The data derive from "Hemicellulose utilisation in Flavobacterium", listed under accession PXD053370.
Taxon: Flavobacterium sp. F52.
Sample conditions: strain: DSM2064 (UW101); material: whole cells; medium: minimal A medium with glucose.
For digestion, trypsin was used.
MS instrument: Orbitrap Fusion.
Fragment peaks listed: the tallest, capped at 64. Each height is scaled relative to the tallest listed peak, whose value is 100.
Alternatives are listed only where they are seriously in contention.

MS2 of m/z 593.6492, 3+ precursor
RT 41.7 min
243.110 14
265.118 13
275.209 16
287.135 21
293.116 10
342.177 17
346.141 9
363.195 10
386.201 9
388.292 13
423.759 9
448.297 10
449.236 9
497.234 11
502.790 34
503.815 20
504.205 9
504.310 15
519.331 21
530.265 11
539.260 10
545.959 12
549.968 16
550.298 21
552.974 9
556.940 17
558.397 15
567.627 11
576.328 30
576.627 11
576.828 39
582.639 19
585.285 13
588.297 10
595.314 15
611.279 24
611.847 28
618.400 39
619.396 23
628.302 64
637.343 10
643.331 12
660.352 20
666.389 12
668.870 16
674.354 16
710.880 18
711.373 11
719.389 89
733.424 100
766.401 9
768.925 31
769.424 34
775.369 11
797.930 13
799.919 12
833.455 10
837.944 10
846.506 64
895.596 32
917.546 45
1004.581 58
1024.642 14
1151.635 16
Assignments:
b2: 243.110
y2: 275.209
int. TNA: 287.135
b3: 342.177
int. DVM: 346.141
int. VTNA: 386.201
y3: 388.292
y7^2: 423.759
y9^2: 502.790
y4: 519.331
b5-H2O: 539.260
y10^2: 576.328
y10^2 13C: 576.828
b6-NH3: 611.279
y11^2: 611.847
y5: 618.400
b6: 628.302
y12-NH3^2: 660.352
y12^2: 668.870
y13-NH3^2: 710.880
y13^2: 719.389
y6: 733.424
y14^2: 768.925
y14^2 13C: 769.424
b7: 775.369
y7: 846.506
y8: 917.546
y9: 1004.581
y10: 1151.635
ID: NQVTNAFSAIDVMLKK - 0.99
Molecular formula: C78H131N21O24S
Matched intensity: 66%
Backbone bonds with an ion: 13 of 15
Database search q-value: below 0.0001
Order not shown by the fragments: N1-Q2